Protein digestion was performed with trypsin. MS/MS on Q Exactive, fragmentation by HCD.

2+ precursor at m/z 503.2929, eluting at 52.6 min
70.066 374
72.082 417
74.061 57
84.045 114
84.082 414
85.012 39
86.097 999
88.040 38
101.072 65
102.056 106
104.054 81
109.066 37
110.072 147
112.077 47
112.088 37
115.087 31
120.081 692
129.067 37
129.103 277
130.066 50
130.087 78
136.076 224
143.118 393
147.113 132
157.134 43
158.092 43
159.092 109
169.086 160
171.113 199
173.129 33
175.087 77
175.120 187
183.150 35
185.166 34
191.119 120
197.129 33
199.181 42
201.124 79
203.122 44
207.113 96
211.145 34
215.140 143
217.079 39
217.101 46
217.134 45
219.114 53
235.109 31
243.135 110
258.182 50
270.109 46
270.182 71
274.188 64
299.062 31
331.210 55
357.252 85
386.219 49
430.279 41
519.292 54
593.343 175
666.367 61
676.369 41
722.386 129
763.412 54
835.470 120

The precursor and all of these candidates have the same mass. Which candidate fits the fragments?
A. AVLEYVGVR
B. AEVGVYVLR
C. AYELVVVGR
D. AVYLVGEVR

AVLEYVGVR, listed as A.

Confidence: confident
Annotated peaks: [(175.120, "y1"), (274.188, "y2"), (331.210, "y3"), (430.279, "y4"), (593.343, "y5"), (722.386, "y6"), (835.470, "y7"), (171.113, "b2"), (158.092, "y1-NH3"), (143.118, "a2"), (72.082, "imm(V)"), (84.045, "imm(E-H2O)"), (86.097, "imm(L/I)"), (102.056, "imm(E)"), (112.088, "imm(R-NH3)"), (136.076, "imm(Y)")]